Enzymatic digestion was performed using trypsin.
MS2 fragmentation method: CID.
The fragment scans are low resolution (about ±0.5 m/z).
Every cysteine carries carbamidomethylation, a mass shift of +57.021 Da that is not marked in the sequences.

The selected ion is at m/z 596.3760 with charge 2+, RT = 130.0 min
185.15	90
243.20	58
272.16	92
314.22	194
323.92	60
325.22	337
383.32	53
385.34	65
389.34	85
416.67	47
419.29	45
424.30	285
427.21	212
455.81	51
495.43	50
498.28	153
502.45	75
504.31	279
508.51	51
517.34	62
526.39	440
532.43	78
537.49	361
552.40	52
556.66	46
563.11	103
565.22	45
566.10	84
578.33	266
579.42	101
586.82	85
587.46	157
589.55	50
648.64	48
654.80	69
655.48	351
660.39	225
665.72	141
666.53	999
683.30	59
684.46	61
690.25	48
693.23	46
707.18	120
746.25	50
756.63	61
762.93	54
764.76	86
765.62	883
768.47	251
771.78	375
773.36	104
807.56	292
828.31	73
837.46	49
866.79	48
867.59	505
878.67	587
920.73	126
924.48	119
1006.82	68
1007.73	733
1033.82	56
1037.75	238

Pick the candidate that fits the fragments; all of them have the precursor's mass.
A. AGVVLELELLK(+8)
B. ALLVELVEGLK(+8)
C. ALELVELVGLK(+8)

The answer is C. Totals of matched b and y ions: 3 for A, 9 for B and 18 for C.

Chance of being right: 99%
Ions assigned:
  325.22 y3
  424.30 y4
  537.49 y5
  666.53 y6
  765.62 y7
  383.32 y7²⁺
  878.67 y8
  1007.73 y9
  504.31 y9²⁺
  185.15 b2
  314.22 b3
  427.21 b4
  526.39 b5
  655.48 b6
  768.47 b7
  867.59 b8
  924.48 b9
  1037.75 b10
  508.51 b5-H2O
  587.46 precursor-H2O²⁺